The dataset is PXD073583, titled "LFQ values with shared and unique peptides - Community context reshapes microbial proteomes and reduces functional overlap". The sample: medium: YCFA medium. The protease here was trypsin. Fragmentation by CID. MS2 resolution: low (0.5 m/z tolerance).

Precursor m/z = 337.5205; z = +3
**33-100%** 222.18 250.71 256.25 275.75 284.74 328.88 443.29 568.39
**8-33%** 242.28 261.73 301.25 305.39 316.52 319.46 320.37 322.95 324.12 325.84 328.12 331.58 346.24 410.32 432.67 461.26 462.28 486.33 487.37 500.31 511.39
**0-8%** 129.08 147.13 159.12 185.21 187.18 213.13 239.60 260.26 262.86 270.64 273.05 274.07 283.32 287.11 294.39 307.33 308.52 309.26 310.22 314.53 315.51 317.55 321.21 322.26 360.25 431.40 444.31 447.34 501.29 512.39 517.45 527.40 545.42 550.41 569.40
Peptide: GRPVTGPGNR
Assignment confidence: very likely
Other candidates: n/a
Formula: C41H71N17O13; Matched intensity: 57%; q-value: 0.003; Residues the ladder does not order: G1-V4, G8-R10
Fragment matches:
346.24: y3
443.29: y4
222.18: y4^2
500.31: y5
250.71: y5^2
301.25: y6^2
410.32: b4
511.39: b5
256.25: b5^2
568.39: b6
284.74: b6^2
275.75: b6-H2O^2
331.58: precursor-H2O^3
444.31: y4 iso1
501.29: y5 iso1
512.39: b5 iso1
569.40: b6 iso1